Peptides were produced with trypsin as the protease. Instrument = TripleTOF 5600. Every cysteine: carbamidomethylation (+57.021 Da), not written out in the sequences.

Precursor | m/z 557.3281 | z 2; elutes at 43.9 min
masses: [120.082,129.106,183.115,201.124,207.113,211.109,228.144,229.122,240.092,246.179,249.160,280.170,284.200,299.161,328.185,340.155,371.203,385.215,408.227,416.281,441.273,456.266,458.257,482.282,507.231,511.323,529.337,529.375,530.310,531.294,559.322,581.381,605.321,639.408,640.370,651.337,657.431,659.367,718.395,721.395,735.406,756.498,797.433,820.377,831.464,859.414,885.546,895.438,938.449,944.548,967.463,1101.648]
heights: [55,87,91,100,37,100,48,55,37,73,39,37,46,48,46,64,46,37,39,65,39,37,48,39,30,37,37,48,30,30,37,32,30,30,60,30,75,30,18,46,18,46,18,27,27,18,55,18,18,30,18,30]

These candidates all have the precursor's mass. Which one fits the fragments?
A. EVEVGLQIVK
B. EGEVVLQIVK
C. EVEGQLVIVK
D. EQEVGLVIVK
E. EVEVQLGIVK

Selected: E, EVEVQLGIVK. A count of matched b and y ions gives 5 for A, 1 for B, 4 for C, 1 for D and 7 for E.

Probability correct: 99%
Explained peaks:
- 201.124: a2
- 211.109: b2-H2O
- 229.122: b2
- 246.179: y2
- 284.200: int(LGI)
- 328.185: int(VEV)
- 340.155: b3-H2O
- 416.281: y4
- 529.375: y5
- 657.431: y6
- 756.498: y7
- 885.546: y8